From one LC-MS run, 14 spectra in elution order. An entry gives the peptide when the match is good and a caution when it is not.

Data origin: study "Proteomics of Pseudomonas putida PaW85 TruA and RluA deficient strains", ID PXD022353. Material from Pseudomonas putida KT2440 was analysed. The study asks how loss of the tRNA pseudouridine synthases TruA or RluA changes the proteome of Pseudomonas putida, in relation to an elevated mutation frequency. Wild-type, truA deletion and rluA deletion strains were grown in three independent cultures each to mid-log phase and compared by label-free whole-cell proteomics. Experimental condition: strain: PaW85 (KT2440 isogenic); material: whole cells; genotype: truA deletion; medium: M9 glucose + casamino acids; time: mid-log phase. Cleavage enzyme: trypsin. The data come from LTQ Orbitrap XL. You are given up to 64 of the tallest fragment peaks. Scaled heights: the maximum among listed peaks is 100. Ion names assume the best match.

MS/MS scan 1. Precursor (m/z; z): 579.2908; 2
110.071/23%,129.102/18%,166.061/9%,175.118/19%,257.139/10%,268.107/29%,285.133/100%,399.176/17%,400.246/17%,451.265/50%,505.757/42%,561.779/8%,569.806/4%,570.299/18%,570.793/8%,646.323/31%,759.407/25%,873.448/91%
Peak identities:
y1+ +R 175.118
y6+ 646.323
y7+ +L 759.407
y8+ +N 873.448
y9++ +H 505.757
b2+ +FH 285.133
b3+ +N 399.176
a2+ 257.139
immonium H 110.071
Sequence: FHNLSGQAQR [90%]

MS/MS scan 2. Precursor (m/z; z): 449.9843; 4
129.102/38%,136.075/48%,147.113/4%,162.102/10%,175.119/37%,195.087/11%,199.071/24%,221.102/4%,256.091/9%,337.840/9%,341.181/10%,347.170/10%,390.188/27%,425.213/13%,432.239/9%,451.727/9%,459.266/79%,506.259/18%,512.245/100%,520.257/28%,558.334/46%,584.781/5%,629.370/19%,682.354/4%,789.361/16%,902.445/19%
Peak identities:
y1+ +R 175.119
y4+ +GNL 459.266
y5+ +V 558.334
y6+ +A 629.370
b2+ +GH 195.087
b7+ 789.361
b8+ +I 902.445
b8++ 451.727
b9++ +H 520.257
b9+++ 347.170
b10++ +E 584.781
b10+++ 390.188
Sequence: GHDRPPEIHEAVGNLR [99%]

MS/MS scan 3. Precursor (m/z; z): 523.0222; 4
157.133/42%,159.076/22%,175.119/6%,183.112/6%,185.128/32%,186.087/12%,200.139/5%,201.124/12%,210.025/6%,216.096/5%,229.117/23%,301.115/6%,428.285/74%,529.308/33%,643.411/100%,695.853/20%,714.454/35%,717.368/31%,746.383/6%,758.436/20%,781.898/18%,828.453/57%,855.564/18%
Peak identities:
y4+ 529.308
y7+ +PTT 828.453
y12++ 695.853
y13++ +T 746.383
y14++ +A 781.898
b2+ +ID 229.117
a2+ 201.124
internal DAN 301.115
Sequence: IDANIATPDHNVPTTPERK [90%]

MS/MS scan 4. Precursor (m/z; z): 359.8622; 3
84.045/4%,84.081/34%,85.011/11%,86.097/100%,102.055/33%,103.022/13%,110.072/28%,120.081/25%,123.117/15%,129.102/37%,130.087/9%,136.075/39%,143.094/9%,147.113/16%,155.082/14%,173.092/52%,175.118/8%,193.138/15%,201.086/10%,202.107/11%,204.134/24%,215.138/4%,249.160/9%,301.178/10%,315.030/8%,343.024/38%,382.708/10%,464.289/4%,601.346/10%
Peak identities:
y1+ +K 147.113
y2+ +G 204.134
y4+ +FI 464.289
y5+ +H 601.346
y5++ 301.178
y6++ +Y 382.708
b2+ +AE 201.086
y1-H2O+ 129.102
y1-NH3+ 130.087
a2+ 173.092
immonium E-H2O 84.045
immonium K-NH3 84.081
immonium L/I 86.097
immonium E 102.055
immonium H 110.072
immonium F 120.081
immonium Y 136.075
Sequence: AELYHFIGK [99%]

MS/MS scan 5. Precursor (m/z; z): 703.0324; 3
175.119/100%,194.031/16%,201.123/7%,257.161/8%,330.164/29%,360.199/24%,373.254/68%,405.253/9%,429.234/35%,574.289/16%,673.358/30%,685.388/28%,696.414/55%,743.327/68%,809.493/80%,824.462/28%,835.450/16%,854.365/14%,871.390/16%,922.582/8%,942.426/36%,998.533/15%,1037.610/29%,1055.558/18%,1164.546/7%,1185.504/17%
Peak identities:
y7+ 743.327
y8+ +Q 871.390
y9+ +A 942.426
y11+ +DQ 1185.504
b6+ 696.414
b7+ +L 809.493
b7++ 405.253
b8+ +L 922.582
b9+ +D 1037.610
y2-NH3+ 201.123
y8-NH3+ 854.365
Sequence: IRQLANLLDQAQGSDEHAK [90%]

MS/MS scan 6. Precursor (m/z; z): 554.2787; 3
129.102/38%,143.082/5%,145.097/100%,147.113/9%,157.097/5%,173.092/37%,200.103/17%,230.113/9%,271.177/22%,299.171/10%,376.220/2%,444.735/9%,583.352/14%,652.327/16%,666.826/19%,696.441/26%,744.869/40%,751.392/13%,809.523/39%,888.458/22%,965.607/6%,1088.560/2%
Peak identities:
y1+ +K 147.113
y4+ +GTA 376.220
y6+ +FE 652.327
y7+ +V 751.392
y8+ +H 888.458
y8++ 444.735
y10+ +SI 1088.560
y12++ +DE 666.826
y14++ +GV 744.869
b2+ +TA 173.092
b3+ +G 230.113
y1-H2O+ 129.102
a2+ 145.097
internal GV 157.097
Sequence: TAGVDESIHVFEGTAK [99%]

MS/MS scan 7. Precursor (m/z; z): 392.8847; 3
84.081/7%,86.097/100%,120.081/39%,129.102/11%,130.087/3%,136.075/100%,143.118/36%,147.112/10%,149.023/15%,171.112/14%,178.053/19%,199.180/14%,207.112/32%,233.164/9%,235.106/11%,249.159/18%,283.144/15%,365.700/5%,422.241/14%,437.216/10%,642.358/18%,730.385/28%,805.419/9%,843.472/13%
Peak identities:
y1+ +K 147.112
y6+ 730.385
y6++ 365.700
y7+ +L 843.472
y7++ 422.241
b2+ +VA 171.112
y1-H2O+ 129.102
y1-NH3+ 130.087
a2+ 143.118
internal AY-CO 207.112
internal AY 235.106
internal LGHE 437.216
immonium K-NH3 84.081
immonium L/I 86.097
immonium F 120.081
immonium Y 136.075
Sequence: VAYLGHELFK [90%]

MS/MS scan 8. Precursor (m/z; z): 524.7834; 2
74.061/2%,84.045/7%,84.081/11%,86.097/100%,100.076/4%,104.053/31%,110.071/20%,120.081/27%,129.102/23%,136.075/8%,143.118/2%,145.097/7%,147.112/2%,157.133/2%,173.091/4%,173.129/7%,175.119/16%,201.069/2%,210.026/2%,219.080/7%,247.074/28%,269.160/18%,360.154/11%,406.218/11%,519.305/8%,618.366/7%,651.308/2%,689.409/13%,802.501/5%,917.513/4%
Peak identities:
y2+ +HL 269.160
y3+ +H 406.218
y4+ +I 519.305
y5+ +V 618.366
y6+ +A 689.409
y7+ +L 802.501
y8+ +D 917.513
b2+ +MD 247.074
b3+ +L 360.154
a2+ 219.080
immonium L/I 86.097
immonium M 104.053
immonium H 110.071
Sequence: MDLAVIHHL [99%]

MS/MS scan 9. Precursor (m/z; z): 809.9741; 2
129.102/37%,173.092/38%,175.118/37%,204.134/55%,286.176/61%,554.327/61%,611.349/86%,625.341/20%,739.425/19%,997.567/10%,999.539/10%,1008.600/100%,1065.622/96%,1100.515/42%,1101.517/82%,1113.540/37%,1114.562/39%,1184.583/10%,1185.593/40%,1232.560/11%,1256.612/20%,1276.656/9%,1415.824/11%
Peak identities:
y2+ +GK 204.134
y6+ 554.327
y7+ +G 611.349
b9+ 1008.600
b10+ +G 1065.622
b14+ 1415.824
y1-H2O+ 129.102
y3-NH3+ 286.176
Sequence: IRGPVLC(+57.02)LVGPPGVGK [60%]

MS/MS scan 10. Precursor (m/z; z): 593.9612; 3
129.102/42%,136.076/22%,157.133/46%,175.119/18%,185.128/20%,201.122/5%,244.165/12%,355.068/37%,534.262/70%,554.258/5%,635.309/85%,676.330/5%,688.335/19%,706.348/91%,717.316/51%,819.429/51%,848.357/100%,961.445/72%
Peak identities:
y1+ +R 175.119
y5+ 534.262
y6+ +T 635.309
y7+ +A 706.348
y8+ +I 819.429
b5+ 554.258
b6+ +Y 717.316
b7+ +M 848.357
b8+ +I 961.445
y7-H2O+ 688.335
internal IA-CO 157.133
internal IA 185.128
internal SL 201.122
immonium Y 136.076
Sequence: HSLTDYMIIATGTSNR [99%]

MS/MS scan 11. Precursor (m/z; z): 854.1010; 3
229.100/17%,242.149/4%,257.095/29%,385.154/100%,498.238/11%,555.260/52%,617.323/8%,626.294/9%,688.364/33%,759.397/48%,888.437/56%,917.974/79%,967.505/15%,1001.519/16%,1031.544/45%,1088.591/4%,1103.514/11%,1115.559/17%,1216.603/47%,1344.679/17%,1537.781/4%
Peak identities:
y5+ 617.323
y6+ +A 688.364
y7+ +A 759.397
y8+ +E 888.437
y9+ +L 1001.519
y10+ +N 1115.559
b11+ 1103.514
b12+ +L 1216.603
b13+ +Q 1344.679
internal LQ 242.149
Sequence: ATKGSDIEETALQTNLEAAEEIAR [90%]

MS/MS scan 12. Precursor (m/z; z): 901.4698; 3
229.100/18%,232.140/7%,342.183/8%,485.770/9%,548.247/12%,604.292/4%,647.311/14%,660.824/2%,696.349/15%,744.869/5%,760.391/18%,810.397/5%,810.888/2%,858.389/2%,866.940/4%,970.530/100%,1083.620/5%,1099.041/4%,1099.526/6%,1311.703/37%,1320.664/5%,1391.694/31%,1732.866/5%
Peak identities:
y2+ +GR 232.140
y5+ +SND 548.247
y6+ +V 647.311
y7+ +L 760.391
y9+ +PI 970.530
y9++ 485.770
y10+ +L 1083.620
y12+ +PM 1311.703
b11++ 604.292
b12+ +L 1320.664
b12++ 660.824
b13+ +A 1391.694
b13++ 696.349
b14++ +P 744.869
b15++ +M 810.397
b16+ +L 1732.866
b16++ 866.940
internal PM 229.100
internal PML 342.183
Sequence: FSKTEVHYGSALAPMLPILVSNDGR [90%]

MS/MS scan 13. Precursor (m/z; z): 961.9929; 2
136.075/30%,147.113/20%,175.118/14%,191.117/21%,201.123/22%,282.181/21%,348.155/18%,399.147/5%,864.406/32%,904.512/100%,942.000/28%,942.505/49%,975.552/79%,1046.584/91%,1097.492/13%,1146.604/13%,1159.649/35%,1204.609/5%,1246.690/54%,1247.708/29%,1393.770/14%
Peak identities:
y1+ +K 147.113
y8+ 904.512
y9+ +A 975.552
y10+ +A 1046.584
y12+ +SL 1246.690
y13+ +F 1393.770
internal SL 201.123
Sequence: DGLDEFSLAAPTFVAELK [90%]

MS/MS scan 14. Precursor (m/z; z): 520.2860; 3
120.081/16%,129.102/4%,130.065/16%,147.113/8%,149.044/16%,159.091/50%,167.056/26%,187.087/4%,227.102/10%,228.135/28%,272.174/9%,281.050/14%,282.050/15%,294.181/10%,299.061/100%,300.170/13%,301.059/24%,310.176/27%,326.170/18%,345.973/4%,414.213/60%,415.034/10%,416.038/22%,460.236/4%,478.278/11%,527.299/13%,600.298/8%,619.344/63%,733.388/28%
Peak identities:
y1+ +K 147.113
y2+ +F 294.181
y5+ +PEV 619.344
y5++ 310.176
y6+ +N 733.388
b2+ +IN 228.135
b3+ +W 414.213
b4+ +L 527.299
y1-H2O+ 129.102
internal PE 227.102
internal WL-CO 272.174
internal WL 300.170
internal PEV 326.170
immonium F 120.081
immonium W 159.091
Sequence: INWLWINPEVFK [99%]